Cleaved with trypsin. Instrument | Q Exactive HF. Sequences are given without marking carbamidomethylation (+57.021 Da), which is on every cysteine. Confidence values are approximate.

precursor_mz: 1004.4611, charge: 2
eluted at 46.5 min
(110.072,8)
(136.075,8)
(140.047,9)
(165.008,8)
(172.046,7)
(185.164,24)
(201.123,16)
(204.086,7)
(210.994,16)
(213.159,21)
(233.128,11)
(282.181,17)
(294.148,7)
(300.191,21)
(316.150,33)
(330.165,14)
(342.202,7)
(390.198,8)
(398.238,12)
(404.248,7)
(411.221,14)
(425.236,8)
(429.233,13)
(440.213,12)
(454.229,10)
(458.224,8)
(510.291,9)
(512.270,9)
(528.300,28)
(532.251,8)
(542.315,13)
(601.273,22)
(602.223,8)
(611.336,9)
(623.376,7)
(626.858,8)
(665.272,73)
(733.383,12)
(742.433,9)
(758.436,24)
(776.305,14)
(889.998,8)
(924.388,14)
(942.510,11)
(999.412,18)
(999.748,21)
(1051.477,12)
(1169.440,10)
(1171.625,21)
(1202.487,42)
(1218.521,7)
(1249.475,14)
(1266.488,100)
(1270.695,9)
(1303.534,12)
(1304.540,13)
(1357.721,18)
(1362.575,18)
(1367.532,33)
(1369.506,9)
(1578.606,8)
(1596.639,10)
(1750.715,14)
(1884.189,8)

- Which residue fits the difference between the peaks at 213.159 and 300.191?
  Here the gap is 87.032, a match for serine (S) with its residue mass of 87.032.

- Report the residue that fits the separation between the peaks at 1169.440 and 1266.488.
  Measured gap 97.048 versus residue mass 97.053: a match to proline (P).

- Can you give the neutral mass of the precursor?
  2006.908 Da. Working: subtract the proton mass 1.00728 from the m/z, then multiply by 2.

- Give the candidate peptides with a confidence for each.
  LVSLDITPCSEQPCNM[Oxidation]K, almost certain, 99%

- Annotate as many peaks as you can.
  {"y2": 294.148, "y5": 665.272, "y9": 1169.440, "y10": 1266.488, "y11": 1367.532, "b2": 213.159, "b3": 300.191, "b5": 528.300, "b7": 742.433, "y5-CH4SO": 601.273, "y6-NH3": 776.305, "y10-CH4SO": 1202.487, "y11-CH4SO": 1303.534, "y13-NH3": 1578.606, "b3-H2O": 282.181, "b5-H2O": 510.291, "b6-H2O": 623.376, "a2": 185.164, "internal SLD": 316.150, "internal DIT": 330.165, "internal LDI": 342.202, "internal SLDI": 429.233, "internal PCSEQ": 602.223, "y11-CH4SO iso1": 1304.540}